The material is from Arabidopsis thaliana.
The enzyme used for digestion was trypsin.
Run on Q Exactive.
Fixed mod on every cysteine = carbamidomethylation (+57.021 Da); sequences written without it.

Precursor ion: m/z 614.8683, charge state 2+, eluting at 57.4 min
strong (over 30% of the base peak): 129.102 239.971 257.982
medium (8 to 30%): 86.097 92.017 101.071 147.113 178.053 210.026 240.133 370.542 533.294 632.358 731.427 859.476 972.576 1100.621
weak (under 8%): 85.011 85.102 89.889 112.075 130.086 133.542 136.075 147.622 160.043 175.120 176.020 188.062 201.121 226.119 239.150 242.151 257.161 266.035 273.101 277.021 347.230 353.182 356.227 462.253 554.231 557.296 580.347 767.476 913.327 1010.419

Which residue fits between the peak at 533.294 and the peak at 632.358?
The gap comes to 99.064. The residue that fits is valine (V), residue mass 99.068.

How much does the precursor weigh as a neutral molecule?
Computed: 1227.722 Da. Method: (m/z − 1.00728) × 2.

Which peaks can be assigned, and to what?
y1 +K	147.113
y3 +SL	347.230
y4 +D	462.253
y5 +A	533.294
y6 +V	632.358
y7 +V	731.427
y8 +Q	859.476
y9 +L	972.576
y10 +Q	1100.621
b2 +KQ	257.161
b7	767.476
y1-H2O	129.102
y1-NH3	130.086
b2-H2O	239.150
b2-NH3	240.133
b5-NH3	580.347
immonium L/I	86.097
immonium Q	101.071

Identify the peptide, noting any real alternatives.
KQLQVVADSLK
Confidence in the match: 99%

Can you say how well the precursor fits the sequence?
Calculated m/z 614.8666 implies an error of +2.7 ppm.